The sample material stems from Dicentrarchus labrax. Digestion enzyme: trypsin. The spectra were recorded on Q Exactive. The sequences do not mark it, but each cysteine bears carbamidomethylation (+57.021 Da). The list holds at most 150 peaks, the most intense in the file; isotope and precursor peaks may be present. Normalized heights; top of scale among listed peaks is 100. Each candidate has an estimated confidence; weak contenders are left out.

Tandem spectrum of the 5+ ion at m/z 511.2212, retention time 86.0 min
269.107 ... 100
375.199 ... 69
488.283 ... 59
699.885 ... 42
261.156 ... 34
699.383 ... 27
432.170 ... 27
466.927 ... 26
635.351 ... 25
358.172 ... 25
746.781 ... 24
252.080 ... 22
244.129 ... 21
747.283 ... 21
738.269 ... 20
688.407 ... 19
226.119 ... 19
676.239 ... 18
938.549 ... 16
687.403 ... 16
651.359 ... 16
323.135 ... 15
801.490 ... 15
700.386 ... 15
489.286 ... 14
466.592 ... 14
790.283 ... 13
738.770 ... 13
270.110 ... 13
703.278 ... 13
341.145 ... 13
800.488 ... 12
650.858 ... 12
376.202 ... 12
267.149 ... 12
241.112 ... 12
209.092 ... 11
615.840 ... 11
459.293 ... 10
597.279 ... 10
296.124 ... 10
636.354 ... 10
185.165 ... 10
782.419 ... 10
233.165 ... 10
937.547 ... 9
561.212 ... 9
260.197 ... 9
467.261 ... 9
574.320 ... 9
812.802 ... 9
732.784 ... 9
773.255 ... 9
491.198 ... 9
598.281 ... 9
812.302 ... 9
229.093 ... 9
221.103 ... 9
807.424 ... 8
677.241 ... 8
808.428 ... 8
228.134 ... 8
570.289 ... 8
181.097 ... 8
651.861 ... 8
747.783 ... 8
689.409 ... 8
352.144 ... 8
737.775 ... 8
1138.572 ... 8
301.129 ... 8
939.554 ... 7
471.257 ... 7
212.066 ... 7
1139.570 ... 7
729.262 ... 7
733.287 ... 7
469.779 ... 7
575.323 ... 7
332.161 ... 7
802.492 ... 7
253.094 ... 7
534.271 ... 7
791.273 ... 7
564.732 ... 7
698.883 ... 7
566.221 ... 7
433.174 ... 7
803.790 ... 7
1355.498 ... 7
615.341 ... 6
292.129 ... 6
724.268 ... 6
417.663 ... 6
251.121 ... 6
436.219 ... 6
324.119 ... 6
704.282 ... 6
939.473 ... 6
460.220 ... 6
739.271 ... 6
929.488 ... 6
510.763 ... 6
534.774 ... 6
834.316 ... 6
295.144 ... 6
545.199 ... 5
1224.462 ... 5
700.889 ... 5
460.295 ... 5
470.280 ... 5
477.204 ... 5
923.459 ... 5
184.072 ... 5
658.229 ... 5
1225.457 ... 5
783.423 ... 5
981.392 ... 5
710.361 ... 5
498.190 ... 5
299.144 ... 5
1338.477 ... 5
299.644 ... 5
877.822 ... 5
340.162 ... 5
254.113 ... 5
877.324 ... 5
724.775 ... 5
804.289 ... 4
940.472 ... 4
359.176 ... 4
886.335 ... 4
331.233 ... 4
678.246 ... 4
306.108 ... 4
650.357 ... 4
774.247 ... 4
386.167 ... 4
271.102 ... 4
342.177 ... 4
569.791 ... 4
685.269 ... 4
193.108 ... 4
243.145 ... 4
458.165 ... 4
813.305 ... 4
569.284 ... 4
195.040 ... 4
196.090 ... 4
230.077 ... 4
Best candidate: MHYEDNPTDHDHMFFFLNNK, 99%
Mods: none | Mass error: +0.4 ppm | Order taken from the database: M1-H2, P7-D11, N19-K20
Peaks accounted for: 228.13: int LN; 229.09: int NN; 230.08: int DN; 241.11: a2; 243.15: y2-H2O; 244.13: y2-NH3; 253.09: int DH; 261.16: y2; 267.15: int FF-CO; 269.11: b2; 270.11: b2 M+1; 295.14: int FF; 301.13: int HY; 342.18: int LNN; 358.17: y3-NH3; 359.18: y3-NH3 M+1; 375.20: y3; 376.20: y3 M+1; 432.17: b3; 433.17: b3 M+1; 471.26: y4-NH3; 488.28: y4; 489.29: y4 M+1; 498.19: b12+++; 545.20: int HYED; 561.21: b4; 566.22: int PTDHD; 635.35: y5; 636.35: y5 M+1; 658.23: b5-H2O; 676.24: b5; 677.24: b5 M+1; 678.25: b5 M+2; 703.28: int PTDHDH; 704.28: int PTDHDH M+1; 737.78: b12-H2O++; 738.27: b12-NH3++; 738.77: b12-NH3++ M+1; 739.27: b12-NH3++ M+2; 746.78: b12++; 747.28: b12++ M+1; 747.78: b12++ M+2; 773.26: b6-NH3; 782.42: y6; 783.42: y6 M+1; 790.28: b6; 803.79: b13-NH3++; 804.29: b13-NH3++ M+1; 812.30: b13++; 812.80: b13++ M+1; 813.31: b13++ M+2; 877.32: b14-NH3++; 877.82: b14-NH3++ M+1; 929.49: y7; 1338.48: b11-NH3; 1355.50: b11